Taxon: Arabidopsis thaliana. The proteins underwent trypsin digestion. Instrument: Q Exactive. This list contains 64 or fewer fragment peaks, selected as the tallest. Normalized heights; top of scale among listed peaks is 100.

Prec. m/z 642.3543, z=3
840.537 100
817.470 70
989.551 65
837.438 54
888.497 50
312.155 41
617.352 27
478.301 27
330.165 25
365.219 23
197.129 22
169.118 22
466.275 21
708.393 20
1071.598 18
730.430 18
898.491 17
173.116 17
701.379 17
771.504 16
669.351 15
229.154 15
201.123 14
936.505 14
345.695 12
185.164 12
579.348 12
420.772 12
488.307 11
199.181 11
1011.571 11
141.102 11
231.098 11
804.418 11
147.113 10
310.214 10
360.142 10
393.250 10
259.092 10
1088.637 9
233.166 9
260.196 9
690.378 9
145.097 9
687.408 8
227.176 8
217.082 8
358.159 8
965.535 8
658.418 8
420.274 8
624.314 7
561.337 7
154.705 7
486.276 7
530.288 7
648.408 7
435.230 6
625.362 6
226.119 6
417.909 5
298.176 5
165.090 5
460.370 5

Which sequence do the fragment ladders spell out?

The neutral mass of the precursor (m/z 642.3543, 3+) is 1924.041 Da.

y series read C-terminus first; origin at water plus a proton (19.018):
y1 147.113: +128.095 = K
y2 260.196: +113.083 = L/I
y4 488.307: +228.111 = a gap that may be D + L/I, or E + V, or M + P (this step gives no order)
y5 617.352: +129.045 = E
y6 730.430: +113.078 = L/I
y7 817.470: +87.040 = S
y8 888.497: +71.027 = A
y9 989.551: +101.054 = T
Gap between the last y ion and the whole peptide (MH+): 935.50 = a gap, not read here

b ions: N-terminus first, starting mass one proton (1.007):
b? 365.219: +364.212 = a gap, not read here
b? 478.301: +113.082 = L/I
b? 579.348: +101.047 = T
b? 708.393: +129.045 = E
b? 837.438: +129.045 = E
b? 936.505: +99.067 = V

Combined: (364.212 Da)LTEEVTASLE(228.111 Da)LK. These steps give only the mass of each gap. Leu and Ile weigh the same, so both are written L.

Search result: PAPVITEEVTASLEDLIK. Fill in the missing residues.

364.212: PAPV, 364.211 by calculation
228.111: DL, 228.111 by calculation
Total: 1924.040 Da calculated, 1924.041 Da from the precursor.

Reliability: 99%
Fragment assignments: 141.102 (a2), 147.113 (y1), 197.129 (internal PV), 199.181 (internal LI-CO), 201.123 (internal VT), 227.176 (internal LI), 231.098 (internal TE), 259.092 (internal EE), 260.196 (y2), 310.214 (internal PVI), 312.155 (internal EVT-H2O), 330.165 (internal EVT), 358.159 (internal EEV), 360.142 (internal TEE), 365.219 (b4), 478.301 (b5), 486.276 (y9-H2O²⁺), 488.307 (y4), 561.337 (b6-H2O), 579.348 (b6), 617.352 (y5), 690.378 (b7-H2O), 708.393 (b7), 730.430 (y6), 817.470 (y7), 837.438 (b8), 888.497 (y8), 936.505 (b9), 989.551 (y9), 1071.598 (y10-NH3)